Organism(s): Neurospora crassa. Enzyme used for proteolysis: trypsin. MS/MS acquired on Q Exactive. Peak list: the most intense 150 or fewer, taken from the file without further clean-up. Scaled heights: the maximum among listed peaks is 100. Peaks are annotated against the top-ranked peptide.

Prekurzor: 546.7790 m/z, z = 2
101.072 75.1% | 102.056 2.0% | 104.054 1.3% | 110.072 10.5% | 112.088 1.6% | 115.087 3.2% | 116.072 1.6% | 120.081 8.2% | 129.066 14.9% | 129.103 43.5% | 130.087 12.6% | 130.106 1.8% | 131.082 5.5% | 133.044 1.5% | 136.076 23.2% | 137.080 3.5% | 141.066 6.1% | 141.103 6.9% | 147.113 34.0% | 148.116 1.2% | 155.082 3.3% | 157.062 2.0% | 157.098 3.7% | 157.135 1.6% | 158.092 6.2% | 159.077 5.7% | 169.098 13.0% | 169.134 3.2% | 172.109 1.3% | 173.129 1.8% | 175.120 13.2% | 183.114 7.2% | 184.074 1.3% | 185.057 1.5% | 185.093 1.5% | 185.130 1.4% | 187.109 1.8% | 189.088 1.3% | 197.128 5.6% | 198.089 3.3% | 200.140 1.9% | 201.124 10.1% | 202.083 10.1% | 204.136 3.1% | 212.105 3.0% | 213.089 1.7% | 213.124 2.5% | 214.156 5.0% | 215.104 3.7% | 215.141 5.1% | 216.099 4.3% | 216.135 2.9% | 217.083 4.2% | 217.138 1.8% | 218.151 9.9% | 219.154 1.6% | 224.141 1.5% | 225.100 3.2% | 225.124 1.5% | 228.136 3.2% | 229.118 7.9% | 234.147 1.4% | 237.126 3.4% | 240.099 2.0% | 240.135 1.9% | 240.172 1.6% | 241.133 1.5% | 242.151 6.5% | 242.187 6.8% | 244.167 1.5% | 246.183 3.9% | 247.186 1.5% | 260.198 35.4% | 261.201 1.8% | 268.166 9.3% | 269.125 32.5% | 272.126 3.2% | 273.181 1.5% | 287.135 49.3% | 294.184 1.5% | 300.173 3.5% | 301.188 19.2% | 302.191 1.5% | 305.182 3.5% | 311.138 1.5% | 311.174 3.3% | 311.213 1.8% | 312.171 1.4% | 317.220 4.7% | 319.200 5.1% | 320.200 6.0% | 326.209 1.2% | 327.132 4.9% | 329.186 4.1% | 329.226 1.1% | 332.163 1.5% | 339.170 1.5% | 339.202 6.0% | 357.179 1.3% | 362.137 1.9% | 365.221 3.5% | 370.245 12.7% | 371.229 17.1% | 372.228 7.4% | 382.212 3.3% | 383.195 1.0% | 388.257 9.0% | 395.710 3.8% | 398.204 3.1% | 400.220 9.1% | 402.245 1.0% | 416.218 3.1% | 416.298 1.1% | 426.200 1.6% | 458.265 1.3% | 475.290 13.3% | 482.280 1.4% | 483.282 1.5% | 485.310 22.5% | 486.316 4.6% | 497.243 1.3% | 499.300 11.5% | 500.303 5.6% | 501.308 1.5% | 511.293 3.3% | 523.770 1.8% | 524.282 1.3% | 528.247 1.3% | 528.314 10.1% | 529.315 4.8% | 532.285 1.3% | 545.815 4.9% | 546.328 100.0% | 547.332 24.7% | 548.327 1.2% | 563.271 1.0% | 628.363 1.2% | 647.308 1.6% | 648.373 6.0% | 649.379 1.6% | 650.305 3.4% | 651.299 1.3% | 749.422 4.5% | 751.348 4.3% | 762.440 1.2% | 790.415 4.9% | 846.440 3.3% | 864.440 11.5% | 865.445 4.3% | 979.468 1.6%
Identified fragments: 102.056 -> immonium E, 129.103 -> y1-H2O, 130.087 -> y1-NH3, 130.106 -> y1-H2O iso1, 147.113 -> y1, 148.116 -> y1 iso1, 201.124 -> a2, 216.135 -> y2-H2O, 229.118 -> b2, 234.147 -> y2, 305.182 -> y3, 416.218 -> y4-H2O, 563.271 -> y5, 650.305 -> y6, 751.348 -> y7, 864.440 -> y8, 865.445 -> y8 iso1, 979.468 -> y9
Interpretation: IDLTSEEASK - 0.90
Modified residues: none | Elemental formula: C45H77N11O20 | Theoretical neutral mass: 1091.5346 Da | Precursor error: +8.1 ppm | Bond coverage: 8 of 9 | Precursor neutral mass: 1091.543 Da | Order taken from the database: none